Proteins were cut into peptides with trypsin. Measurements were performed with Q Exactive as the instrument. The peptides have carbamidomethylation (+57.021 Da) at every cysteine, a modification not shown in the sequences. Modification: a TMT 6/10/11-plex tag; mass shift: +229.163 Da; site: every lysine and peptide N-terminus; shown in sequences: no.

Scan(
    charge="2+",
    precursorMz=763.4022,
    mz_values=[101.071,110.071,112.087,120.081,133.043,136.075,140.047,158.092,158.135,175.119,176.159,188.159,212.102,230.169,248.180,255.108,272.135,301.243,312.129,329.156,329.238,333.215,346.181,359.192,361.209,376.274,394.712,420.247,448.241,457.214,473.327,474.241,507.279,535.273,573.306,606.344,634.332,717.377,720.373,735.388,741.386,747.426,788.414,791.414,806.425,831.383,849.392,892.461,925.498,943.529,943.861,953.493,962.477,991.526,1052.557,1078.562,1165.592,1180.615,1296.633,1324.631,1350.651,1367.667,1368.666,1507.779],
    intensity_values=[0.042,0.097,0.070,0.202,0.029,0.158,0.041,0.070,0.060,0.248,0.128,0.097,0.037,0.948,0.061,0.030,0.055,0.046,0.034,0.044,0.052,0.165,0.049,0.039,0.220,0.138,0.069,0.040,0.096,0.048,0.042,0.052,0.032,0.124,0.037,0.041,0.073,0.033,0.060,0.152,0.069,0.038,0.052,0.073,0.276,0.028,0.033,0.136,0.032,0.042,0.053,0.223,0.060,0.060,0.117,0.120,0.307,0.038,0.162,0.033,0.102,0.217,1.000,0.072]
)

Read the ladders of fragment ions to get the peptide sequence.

Precursor at m/z 763.4022 and 2+, hence neutral mass 1524.790 Da.

From a start of water plus a proton (19.018), the y ions read from the C-terminal end:
y1 175.119: +156.101 = R
y3 346.181: +171.062 = a gap (could be G + N, in either order)
y4 474.241: +128.060 = Q
y5 573.306: +99.065 = V
y6 720.373: +147.067 = F
y7 791.414: +71.041 = A
y8 892.461: +101.047 = T
y9 991.526: +99.065 = V
y10 1078.562: +87.036 = S
y11 1165.592: +87.030 = S
From the final y ion to the whole peptide (MH+): 360.21 = M with the terminal +229.16

Reading the b ions from the N-terminus, with a proton (1.007) as the start:
b1 361.209: +360.202 = M with the terminal +229.16
b2 448.241: +87.032 = S
b3 535.273: +87.032 = S
b5 735.388: +200.115 = a gap (could be L/I + S, or T + V, in either order)
b6 806.425: +71.037 = A
b7 953.493: +147.068 = F
b8 1052.557: +99.064 = V
b9 1180.615: +128.058 = Q
From the end of the b ladder to the whole peptide (MH+, less water): 327.17 = a gap that this step does not resolve

The steps fix MSSVTAFVQ[171.062]R, where a mass stands for residues that they leave open.

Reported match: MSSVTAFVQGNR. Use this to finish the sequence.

171.062 Da is GN, whose residues add up to 171.064.
The whole peptide comes to 1524.792 Da, against 1524.790 measured.

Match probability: 0.99
Peaks accounted for:
101.071  Q immonium
112.087  R-NH3 immonium
120.081  F immonium
158.092  y1-NH3
175.119  y1
230.169  tag ion
272.135  y2-NH3
329.156  y3-NH3
333.215  a1
346.181  y3
359.192  int. SVTA
361.209  b1
420.247  a2
448.241  b2
457.214  y4-NH3
474.241  y4
507.279  a3
535.273  b3
573.306  y5
717.377  b5-H2O
720.373  y6
735.388  b5
788.414  b6-H2O
791.414  y7
806.425  b6
892.461  y8
925.498  a7
953.493  b7
991.526  y9
1052.557  b8
1078.562  y10
1165.592  y11
1180.615  b9